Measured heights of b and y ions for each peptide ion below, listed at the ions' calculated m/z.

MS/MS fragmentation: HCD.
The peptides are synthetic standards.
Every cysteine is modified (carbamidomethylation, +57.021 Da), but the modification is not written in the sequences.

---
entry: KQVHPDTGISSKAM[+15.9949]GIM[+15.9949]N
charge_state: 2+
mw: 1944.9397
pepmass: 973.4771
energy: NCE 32
mz: [280.096, 356.229, 450.202, 493.288, 597.237, 668.274, 675.362, 705.368, 748.880, 795.866, 796.369, 833.933, 907.450, 970.433, 976.521, 1063.553, 1150.585, 1241.586, 1278.680, 1349.717, 1453.666]
abundance: [280, 140, 40, 999, 40, 60, 90, 170, 60, 40, 70, 140, 80, 50, 150, 70, 50, 50, 100, 50, 170]
label: ["y2", "b3", "y4", "b4", "y5", "y6", "b13(2+)", "b6", "b14(2+)", "y15(2+)", "y7", "b16(2+)", "b17(2+)", "y9", "b9", "b10", "b11", "y12", "b12", "b13", "y14"]

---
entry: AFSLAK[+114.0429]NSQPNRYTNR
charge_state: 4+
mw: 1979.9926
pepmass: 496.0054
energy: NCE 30
mz: [175.119, 219.113, 306.145, 307.495, 460.738, 490.266, 497.919, 521.598, 524.768, 553.273, 559.292, 568.284, 588.303, 625.305, 637.326, 732.404, 746.374, 781.893, 838.435, 881.951]
abundance: [50, 230, 70, 10, 669, 90, 100, 270, 130, 30, 130, 340, 210, 909, 40, 20, 460, 999, 70, 30]
label: ["y1", "b2", "b3", "y7(3+)", "y7(2+)", "b5", "y11(3+)", "y12(3+)", "y8(2+)", "y4", "y13(3+)", "y9(2+)", "y14(3+)", "y10(2+)", "y15(3+)", "b6", "y11(2+)", "y12(2+)", "y13(2+)", "y14(2+)"]

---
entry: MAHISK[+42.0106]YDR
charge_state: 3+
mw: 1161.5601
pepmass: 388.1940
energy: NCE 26
mz: [175.119, 227.108, 290.146, 312.161, 340.144, 355.686, 412.219, 453.209, 480.749, 516.267, 540.260, 623.315, 710.347, 823.431]
abundance: [330, 60, 360, 70, 340, 40, 20, 999, 310, 509, 110, 220, 549, 519]
label: ["y1", "y3(2+)", "y2", "y4(2+)", "b3", "b6(2+)", "y6(2+)", "y3", "y7(2+)", "y8(2+)", "b5", "y4", "y5", "y6"]

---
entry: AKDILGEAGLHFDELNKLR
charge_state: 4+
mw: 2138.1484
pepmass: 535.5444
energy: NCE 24
mz: [200.139, 315.166, 386.737, 428.250, 471.593, 517.785, 533.614, 571.309, 586.315, 647.346, 671.367, 706.886, 748.873, 771.407, 799.918, 856.460]
abundance: [300, 100, 100, 100, 300, 400, 500, 599, 200, 400, 300, 300, 100, 100, 999, 699]
label: ["b2", "b3", "y6(2+)", "b4", "y12(3+)", "y8(2+)", "y14(3+)", "y15(3+)", "y9(2+)", "y17(3+)", "y11(2+)", "y12(2+)", "b14(2+)", "y13(2+)", "y14(2+)", "y15(2+)"]

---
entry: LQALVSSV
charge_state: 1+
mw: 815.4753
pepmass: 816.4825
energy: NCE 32
mz: [205.118, 242.150, 292.150, 313.187, 391.219, 426.271, 525.340, 612.372]
abundance: [30, 410, 50, 999, 20, 230, 60, 10]
label: ["y2", "b2", "y3", "b3", "y4", "b4", "b5", "b6"]

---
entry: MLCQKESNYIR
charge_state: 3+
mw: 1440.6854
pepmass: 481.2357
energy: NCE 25
mz: [175.119, 245.132, 288.203, 405.162, 451.266, 455.243, 519.272, 565.309, 599.288, 652.341, 655.830, 661.316, 781.384, 909.479]
abundance: [30, 90, 10, 10, 40, 10, 30, 20, 999, 70, 509, 20, 60, 60]
label: ["y1", "b2", "y2", "b3", "y3", "y7(2+)", "y8(2+)", "y4", "y9(2+)", "y5", "y10(2+)", "b5", "y6", "y7"]

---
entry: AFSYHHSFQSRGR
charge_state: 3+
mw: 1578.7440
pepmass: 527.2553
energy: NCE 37
mz: [175.119, 219.113, 232.140, 306.145, 375.704, 419.220, 487.749, 556.279, 603.332, 637.810, 681.327, 750.401, 754.861, 837.433]
abundance: [370, 260, 80, 110, 50, 310, 999, 599, 50, 200, 939, 60, 80, 150]
label: ["y1", "b2", "y2", "b3", "y6(2+)", "y7(2+)", "y8(2+)", "y9(2+)", "y5", "y10(2+)", "y11(2+)", "y6", "y12(2+)", "y7"]

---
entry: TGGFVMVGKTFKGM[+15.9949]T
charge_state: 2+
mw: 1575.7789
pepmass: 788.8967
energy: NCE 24
mz: [159.076, 216.098, 267.101, 324.122, 363.166, 452.217, 462.235, 558.283, 593.275, 599.286, 607.817, 655.850, 681.351, 692.344, 700.333, 709.862, 729.368, 738.373, 828.428, 885.450, 984.518, 1115.559, 1125.576, 1214.627, 1253.671]
abundance: [70, 110, 100, 160, 529, 140, 410, 160, 310, 90, 220, 90, 120, 340, 220, 230, 649, 250, 140, 999, 559, 829, 110, 230, 190]
label: ["b2", "b3", "y2", "y3", "b4", "y4", "b5", "y10(2+)", "b6", "y5", "y11(2+)", "b13(2+)", "y12(2+)", "b7", "y6", "y13(2+)", "b14(2+)", "y14(2+)", "y7", "y8", "y9", "y10", "b11", "y11", "b12"]

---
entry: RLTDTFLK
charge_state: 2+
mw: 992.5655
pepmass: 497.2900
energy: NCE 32
mz: [147.113, 260.197, 270.192, 371.240, 407.265, 486.267, 508.313, 587.315, 623.340, 724.388, 734.383, 837.472, 847.467]
abundance: [529, 270, 10, 20, 40, 470, 140, 639, 10, 20, 999, 20, 400]
label: ["y1", "y2", "b2", "b3", "y3", "b4", "y4", "b5", "y5", "y6", "b6", "y7", "b7"]

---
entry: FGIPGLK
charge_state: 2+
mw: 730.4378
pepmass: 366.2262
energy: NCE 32
mz: [147.113, 205.097, 207.639, 260.197, 317.218, 414.271, 527.355, 584.377]
abundance: [110, 120, 20, 100, 130, 999, 50, 170]
label: ["y1", "b2", "y4(2+)", "y2", "y3", "y4", "y5", "y6"]

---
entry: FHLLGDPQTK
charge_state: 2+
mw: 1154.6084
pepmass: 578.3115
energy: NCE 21
mz: [147.113, 248.160, 285.135, 398.219, 473.272, 504.777, 511.303, 568.324, 588.299, 645.320, 683.351, 758.404, 871.488, 908.462, 1009.510]
abundance: [40, 40, 999, 529, 929, 280, 240, 40, 50, 370, 679, 460, 829, 30, 20]
label: ["y1", "y2", "b2", "b3", "y4", "y9(2+)", "b4", "b5", "y5", "y6", "b6", "y7", "y8", "b8", "b9"]

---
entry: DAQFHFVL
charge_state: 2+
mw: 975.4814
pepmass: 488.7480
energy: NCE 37
mz: [132.102, 187.071, 231.170, 258.152, 315.130, 462.198, 515.298, 599.257, 662.366, 746.326, 845.394]
abundance: [999, 719, 140, 50, 370, 220, 110, 929, 50, 450, 50]
label: ["y1", "b2", "y2", "y4(2+)", "b3", "b4", "y4", "b5", "y5", "b6", "b7"]

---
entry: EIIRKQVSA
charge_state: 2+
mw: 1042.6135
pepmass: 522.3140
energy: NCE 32
mz: [177.087, 243.134, 276.155, 320.711, 344.709, 356.218, 384.740, 401.251, 404.214, 434.274, 457.793, 477.790, 512.319, 532.309, 640.414, 688.410, 768.473, 801.494, 867.541, 914.578, 954.573]
abundance: [999, 430, 180, 30, 20, 50, 450, 250, 50, 589, 360, 649, 350, 110, 480, 250, 519, 669, 330, 30, 10]
label: ["y2", "b2", "y3", "b5(2+)", "y6(2+)", "b3", "b6(2+)", "y7(2+)", "y4", "b7(2+)", "y8(2+)", "b8(2+)", "b4", "y5", "b5", "y6", "b6", "y7", "b7", "y8", "b8"]